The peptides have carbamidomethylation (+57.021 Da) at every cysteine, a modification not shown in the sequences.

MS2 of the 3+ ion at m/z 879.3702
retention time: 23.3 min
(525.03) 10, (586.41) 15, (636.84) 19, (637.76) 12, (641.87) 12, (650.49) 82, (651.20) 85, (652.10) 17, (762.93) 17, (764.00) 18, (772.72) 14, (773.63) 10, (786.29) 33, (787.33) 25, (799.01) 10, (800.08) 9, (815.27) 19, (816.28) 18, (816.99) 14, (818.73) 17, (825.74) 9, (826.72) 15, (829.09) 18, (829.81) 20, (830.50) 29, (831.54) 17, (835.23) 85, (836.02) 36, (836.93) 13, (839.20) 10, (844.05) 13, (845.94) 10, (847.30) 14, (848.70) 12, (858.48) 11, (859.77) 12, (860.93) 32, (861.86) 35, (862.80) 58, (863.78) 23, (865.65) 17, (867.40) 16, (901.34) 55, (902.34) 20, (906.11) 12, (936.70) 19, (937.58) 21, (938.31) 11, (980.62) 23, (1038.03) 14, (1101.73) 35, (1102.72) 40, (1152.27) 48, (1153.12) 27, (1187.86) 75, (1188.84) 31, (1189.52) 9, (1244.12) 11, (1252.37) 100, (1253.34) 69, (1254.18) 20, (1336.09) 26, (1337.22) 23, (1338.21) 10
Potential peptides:
1) KGDKPEGESGDAEPM(ox)DAAASN(deam)GATAEN: probable, 90%
Formula: C103H162N30O49S | Error: +2.3 ppm | Bonds covered: 11 of 26 | Order not shown by the fragments: K1-A12, P14-M15, A19-S20, G22-A23
Peaks accounted for: 835.23 [y9+], 586.41 [b12++], 651.20 [b13++], 772.72 [b15++], 830.50 [b16++], 901.34 [b18++], 980.62 [b20++], 1038.03 [b21++], 1101.73 [b23++], 1152.27 [b24++], 1187.86 [b25++], 1252.37 [b26++]

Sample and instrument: Proteins were proteolysed with trypsin. Fragmentation method: CID. Low-resolution MS/MS; allow 0.5 m/z on fragment masses.